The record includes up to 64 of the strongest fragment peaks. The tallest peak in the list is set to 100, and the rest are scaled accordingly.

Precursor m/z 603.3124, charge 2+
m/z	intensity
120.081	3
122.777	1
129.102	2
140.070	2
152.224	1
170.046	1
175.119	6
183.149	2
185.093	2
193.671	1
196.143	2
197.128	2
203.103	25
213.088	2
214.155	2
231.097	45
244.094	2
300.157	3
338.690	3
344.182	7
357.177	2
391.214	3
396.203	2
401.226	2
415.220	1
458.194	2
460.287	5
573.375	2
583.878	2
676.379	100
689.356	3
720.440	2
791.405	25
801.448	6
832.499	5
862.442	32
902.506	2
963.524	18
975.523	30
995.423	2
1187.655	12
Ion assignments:
imm. F 120.081
y1 175.119
a2 203.103
b2-H2O 213.088
b2 231.097
int. LAD 300.157
y6(2+) 338.690
b3 344.182
y7(2+) 396.203
b4 415.220
y6 676.379
y7 791.405
y8 862.442
y9 975.523
Possible sequences:
1. TELADPASVFR (0.99)
Formula: C53H84N14O18 | Calculated monoisotopic mass: 1204.6088 Da | Explained intensity: 76% | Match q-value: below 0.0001 | Protein match: ELMO domain-containing protein 2 (LOC113500697, A0A7E5W9Q4)

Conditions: Organisms in this study: Spodoptera frugiperda and Trichoplusia ni. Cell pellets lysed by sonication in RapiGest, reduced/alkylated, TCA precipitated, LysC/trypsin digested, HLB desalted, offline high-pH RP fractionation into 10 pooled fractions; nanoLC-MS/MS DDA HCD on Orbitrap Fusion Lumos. Experimental condition: strain: High Five; material: cells; extract: tryptic peptides, high pH reversed-phase prefractionated; method: MaxQuant Andromeda peak list, HCD FTMS. Cleavage enzyme: trypsin. The software merged each recognised isotope cluster into one peak at charge 1.